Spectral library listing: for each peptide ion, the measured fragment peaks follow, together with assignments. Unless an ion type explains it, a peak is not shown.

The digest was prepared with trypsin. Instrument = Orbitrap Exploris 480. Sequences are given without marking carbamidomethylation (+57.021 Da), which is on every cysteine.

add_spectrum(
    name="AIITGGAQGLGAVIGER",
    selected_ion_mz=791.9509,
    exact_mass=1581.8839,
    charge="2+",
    mz=np.array([129.065, 157.133, 159.076, 171.112, 175.117, 185.127, 185.164, 187.143, 197.127, 213.159, 215.137, 216.098, 242.150, 287.135, 298.213, 299.169, 361.181, 474.268, 701.391, 814.471, 871.498, 999.560, 1070.598, 1127.614, 1184.634, 1285.677, 1398.764]),
    intensity=np.array([145, 544, 151, 202, 681, 861, 214, 151, 224, 279, 396, 191, 139, 170, 146, 158, 312, 201, 536, 301, 767, 598, 239, 436, 999, 816, 167]),
    ann=["int(GA)", "a_2", "int(TG)", "int(GL)", "y_1", "b_2", "int(VI-CO)", "int(IT-CO)", "int(IT-H2O)", "int(VI)", "int(IT)", "int(TGG)", "int(LGA)", "y_2-NH3", "b_3", "int(QGL)", "y_3", "y_4", "y_7", "y_8", "y_9", "y_10", "y_11", "y_12", "y_13", "y_14", "y_15"]
)
Posterior probability: 99%

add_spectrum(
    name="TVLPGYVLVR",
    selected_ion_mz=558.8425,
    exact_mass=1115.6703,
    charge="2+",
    mz=np.array([127.086, 136.076, 155.081, 158.092, 173.128, 175.118, 183.149, 185.165, 201.123, 211.144, 213.160, 314.207, 318.144, 387.271, 402.242, 486.338, 530.300, 649.400, 706.424, 803.474, 916.565]),
    intensity=np.array([47, 294, 94, 59, 702, 373, 74, 103, 796, 59, 45, 43, 46, 69, 375, 48, 71, 83, 230, 999, 244]),
    ann=["int(PG-CO)", "immonium Y", "int(PG)", "y_1-NH3", "a_2", "y_1", "int(LP-CO)", "int(VL-CO)", "b_2", "int(LP)", "int(VL)", "b_3", "int(PGY)", "y_3", "y_7++", "y_4", "int(PGYVL)", "y_5", "y_6", "y_7", "y_8"]
)
Posterior probability: 99%

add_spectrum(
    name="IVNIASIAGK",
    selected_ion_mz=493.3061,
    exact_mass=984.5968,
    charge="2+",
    mz=np.array([129.101, 130.085, 147.112, 185.164, 187.106, 204.133, 213.158, 275.171, 327.202, 386.200, 388.257, 475.282, 546.323, 659.398, 773.448, 872.506]),
    intensity=np.array([730, 159, 322, 999, 137, 145, 286, 169, 181, 80, 78, 157, 319, 138, 464, 155]),
    ann=["y_1-H2O", "y_1-NH3", "y_1", "a_2", "y_2-NH3", "y_2", "b_2", "y_3", "b_3", "int(NIAS)", "y_4", "y_5", "y_6", "y_7", "y_8", "y_9"]
)
Posterior probability: 99%